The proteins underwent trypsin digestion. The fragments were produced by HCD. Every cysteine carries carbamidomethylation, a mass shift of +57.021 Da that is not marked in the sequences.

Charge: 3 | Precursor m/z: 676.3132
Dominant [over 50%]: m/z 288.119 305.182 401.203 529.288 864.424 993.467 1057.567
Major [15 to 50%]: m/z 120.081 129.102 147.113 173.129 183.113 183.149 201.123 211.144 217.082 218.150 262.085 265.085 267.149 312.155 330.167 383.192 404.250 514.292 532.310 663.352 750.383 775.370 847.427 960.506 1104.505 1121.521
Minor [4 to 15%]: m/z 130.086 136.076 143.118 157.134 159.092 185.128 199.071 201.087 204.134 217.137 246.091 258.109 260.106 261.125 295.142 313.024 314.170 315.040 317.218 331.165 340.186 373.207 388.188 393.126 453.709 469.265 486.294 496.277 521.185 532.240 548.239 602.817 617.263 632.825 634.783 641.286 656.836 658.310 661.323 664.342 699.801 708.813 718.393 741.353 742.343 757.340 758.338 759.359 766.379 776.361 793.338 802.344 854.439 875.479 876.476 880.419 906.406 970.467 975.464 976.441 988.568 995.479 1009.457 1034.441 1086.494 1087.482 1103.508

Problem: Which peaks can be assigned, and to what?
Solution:
- 147.11: y1 +K
- 218.15: y2 +A
- 305.18: y3 +S
- 404.25: y4 +V
- 532.31: y5 +Q
- 663.35: y6 +M
- 750.38: y7 +S
- 864.42: y8 +N
- 993.47: y9 +E
- 1121.52: y10 +Q
- 201.12: b2 +IS
- 330.17: b3 +E
- 401.20: b4 +A
- 514.29: b5 +I
- 661.32: b6 +M[Oxidation]
- 775.37: b7 +N
- 906.41: b8 +M
- 129.10: y1-H2O
- 130.09: y1-NH3
- 975.46: y9-H2O
- 976.44: y9-NH3
- 1103.51: y10-H2O
- 1104.51: y10-NH3
- 183.11: b2-H2O
- 312.16: b3-H2O
- 383.19: b4-H2O
- 496.28: b5-H2O
- 758.34: b7-NH3
- 970.47: b9-CH4SO
- 173.13: a2
- 373.21: a4
- 486.29: a5
- 157.13: internal AI-CO
- 185.13: internal AI
- 199.07: internal SE-H2O
- 201.09: internal EA
- 217.08: internal SE
- 246.09: internal NM
- 258.11: internal QE
- 260.11: internal MQ
- 261.13: internal IM[Oxidation]
- 262.09: internal M[Oxidation]N
- 288.12: internal SEA
- 314.17: internal EAI
- 393.13: internal M[Oxidation]NM
- 521.19: internal M[Oxidation]NMQ

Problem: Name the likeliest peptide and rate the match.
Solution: ISEAIM[Oxidation]NMQENSMQVSAK (98%)

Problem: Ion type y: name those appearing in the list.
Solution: y1, y2, y3, y4, y5, y6, y7, y8, y9 and y10.